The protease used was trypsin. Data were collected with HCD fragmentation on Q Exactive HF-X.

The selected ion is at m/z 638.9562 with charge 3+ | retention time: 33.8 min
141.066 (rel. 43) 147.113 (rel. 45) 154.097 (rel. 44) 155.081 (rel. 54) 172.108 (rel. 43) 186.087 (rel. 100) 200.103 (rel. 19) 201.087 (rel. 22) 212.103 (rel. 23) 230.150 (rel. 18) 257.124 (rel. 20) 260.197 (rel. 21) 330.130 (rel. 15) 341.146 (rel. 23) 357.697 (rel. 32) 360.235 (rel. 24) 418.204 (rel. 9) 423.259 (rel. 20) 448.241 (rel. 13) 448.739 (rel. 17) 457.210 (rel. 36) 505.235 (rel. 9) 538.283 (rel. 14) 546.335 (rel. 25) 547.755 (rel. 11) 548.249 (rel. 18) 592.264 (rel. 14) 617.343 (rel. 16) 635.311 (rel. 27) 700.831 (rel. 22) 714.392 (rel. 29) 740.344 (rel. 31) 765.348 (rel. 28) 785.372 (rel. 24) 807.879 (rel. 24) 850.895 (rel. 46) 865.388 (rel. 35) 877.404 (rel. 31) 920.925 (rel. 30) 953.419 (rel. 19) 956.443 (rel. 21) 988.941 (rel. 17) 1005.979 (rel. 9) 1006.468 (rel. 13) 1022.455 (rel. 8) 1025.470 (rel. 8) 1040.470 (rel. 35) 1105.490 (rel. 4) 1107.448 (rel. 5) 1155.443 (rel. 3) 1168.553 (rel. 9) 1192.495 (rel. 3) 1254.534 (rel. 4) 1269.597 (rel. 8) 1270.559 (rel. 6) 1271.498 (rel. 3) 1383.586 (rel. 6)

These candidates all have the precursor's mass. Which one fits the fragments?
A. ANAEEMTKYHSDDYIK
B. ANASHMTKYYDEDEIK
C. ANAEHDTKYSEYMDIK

(A)
Count of matched b and y ions: 15 for A, 5 for B and 6 for C.

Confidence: secure
Fragment annotation: {"y1": 147.113, "y2": 260.197, "y3": 423.259, "y4": 538.283, "y6": 740.344, "y7": 877.404, "y8": 1040.470, "y9": 1168.553, "y10": 1269.597, "y10^2+": 635.311, "y11^2+": 700.831, "y12^2+": 765.348, "y14^2+": 865.388, "b2": 186.087, "b3": 257.124, "y8-H2O": 1022.455, "internal AEE": 330.130}